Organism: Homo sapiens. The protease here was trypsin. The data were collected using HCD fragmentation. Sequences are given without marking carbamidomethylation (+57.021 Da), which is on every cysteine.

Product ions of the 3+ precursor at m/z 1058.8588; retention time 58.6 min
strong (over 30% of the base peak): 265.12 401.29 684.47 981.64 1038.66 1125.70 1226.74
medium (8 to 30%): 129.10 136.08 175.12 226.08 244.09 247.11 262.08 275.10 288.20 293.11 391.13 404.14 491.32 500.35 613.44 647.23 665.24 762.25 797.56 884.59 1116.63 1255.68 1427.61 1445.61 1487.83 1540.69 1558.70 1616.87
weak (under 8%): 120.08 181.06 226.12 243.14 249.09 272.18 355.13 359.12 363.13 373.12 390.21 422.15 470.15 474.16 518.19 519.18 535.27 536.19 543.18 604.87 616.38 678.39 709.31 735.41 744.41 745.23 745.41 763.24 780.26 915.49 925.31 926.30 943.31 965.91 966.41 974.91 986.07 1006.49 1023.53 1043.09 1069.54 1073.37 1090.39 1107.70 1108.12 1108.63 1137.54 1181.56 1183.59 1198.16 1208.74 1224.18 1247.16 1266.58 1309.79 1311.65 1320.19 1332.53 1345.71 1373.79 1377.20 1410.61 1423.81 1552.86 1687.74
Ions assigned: imm. F (120.08), imm. Y (136.08), y1+ (175.12), int(EN-H2O) (226.08), int(NK) (243.14), int(EN) (244.09), int(M(ox)T) (249.09), int(NM(ox)) (262.08), a2+ (265.12), b2-H2O+ (275.10), y2+ (288.20), b2+ (293.11), int(NED) (359.12), int(NM(ox)T) (363.13), int(FNK) (390.21), int(ENM(ox)) (391.13), y3+ (401.29), b3-H2O+ (404.14), b3+ (422.15), y9++ (491.32), y4+ (500.35), b4-H2O+ (518.19), b4-NH3+ (519.18), b4+ (536.19), y12-H2O++ (604.87), y5+ (613.44), b5-H2O+ (647.23), b5+ (665.24), y13-H2O++ (678.39), y6+ (684.47), y14-H2O++ (735.41), y14++ (744.41), b6-H2O+ (762.25), b6-NH3+ (763.24), b6+ (780.26), y7+ (797.56), y8+ (884.59), b7-H2O+ (925.31), b7-NH3+ (926.30), b15-H2O++ (965.91), b15-NH3++ (966.41), b15++ (974.91), y9+ (981.64), y18++ (986.07), y10+ (1038.66), y19++ (1043.09), b8-NH3+ (1073.37), b8+ (1090.39), y20-NH3++ (1108.12), y20++ (1116.63), y11+ (1125.70), y21++ (1198.16), y12-H2O+ (1208.74), y12+ (1226.74), y22-NH3++ (1247.16), y22++ (1255.68), y23++ (1320.19), b10+ (1332.53), y13+ (1373.79), y24++ (1377.20), y14-CH4SO+ (1423.81), b11-H2O+ (1427.61), b11+ (1445.61), y14+ (1487.83), b12-H2O+ (1540.69), y15-CH4SO+ (1552.86), b12+ (1558.70), y15+ (1616.87), b13+ (1687.74)
Top hit: EYENEDYFNKLIENM(ox)TSGPSLALVLLR
Reliability: 99%
PTMs: oxidation on M15
Molecular formula: C141H220N34O47S
Calculated monoisotopic mass: 3173.5591 Da
Error: -1.4 ppm
Matched intensity: 86%
Backbone bonds with an ion: 25 of 26
Species: Homo sapiens
Order taken from the database: E1-Y2